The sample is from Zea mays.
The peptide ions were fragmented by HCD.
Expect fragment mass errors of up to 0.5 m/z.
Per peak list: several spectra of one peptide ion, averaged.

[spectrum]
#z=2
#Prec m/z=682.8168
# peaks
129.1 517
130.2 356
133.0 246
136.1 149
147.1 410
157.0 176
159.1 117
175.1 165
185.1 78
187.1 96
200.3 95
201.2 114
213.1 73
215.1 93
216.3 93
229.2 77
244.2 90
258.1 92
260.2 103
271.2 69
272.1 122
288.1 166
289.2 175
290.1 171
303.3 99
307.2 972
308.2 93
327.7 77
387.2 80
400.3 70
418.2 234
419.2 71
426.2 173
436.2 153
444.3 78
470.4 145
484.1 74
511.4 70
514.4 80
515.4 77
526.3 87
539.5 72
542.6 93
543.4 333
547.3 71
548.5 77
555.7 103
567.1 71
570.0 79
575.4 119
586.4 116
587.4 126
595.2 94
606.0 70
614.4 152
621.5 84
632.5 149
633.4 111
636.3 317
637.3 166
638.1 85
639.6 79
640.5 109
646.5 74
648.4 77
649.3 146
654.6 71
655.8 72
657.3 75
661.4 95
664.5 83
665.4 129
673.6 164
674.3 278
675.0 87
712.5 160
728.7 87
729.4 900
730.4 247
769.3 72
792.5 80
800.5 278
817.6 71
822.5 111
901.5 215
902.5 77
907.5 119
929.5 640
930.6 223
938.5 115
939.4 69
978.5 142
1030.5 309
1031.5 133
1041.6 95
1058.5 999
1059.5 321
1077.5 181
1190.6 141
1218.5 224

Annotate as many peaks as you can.
147.1 -> y1 +K | 307.2 -> y2 +C(+57.02) | 436.2 -> y3 +E | 636.3 -> y5 +AE | 822.5 -> y7 +AD | 258.1 -> b2 +RT | 444.3 -> b3 +W | 543.4 -> b4 +V | 614.4 -> b5 +A | 729.4 -> b6 +D | 800.5 -> b7 +A | 929.5 -> b8 +E | 1058.5 -> b9 +E | 1218.5 -> b10 +C(+57.02) | 289.2 -> y2-H2O | 418.2 -> y3-H2O | 547.3 -> y4-H2O | 426.2 -> b3-H2O | 526.3 -> b4-NH3 | 712.5 -> b6-NH3 | 1041.6 -> b9-NH3 | 129.1 -> a1 | 586.4 -> a5 | 901.5 -> a8 | 1190.6 -> y10-H2O or a10 | 159.1 -> imm W | 637.3 -> y5+i | 730.4 -> b6+i | 930.6 -> b8+i | 1059.5 -> b9+i

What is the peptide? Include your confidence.
- RTWVADAEEC(+57.02)K	high

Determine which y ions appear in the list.
y1, y2, y3, y5 and y7.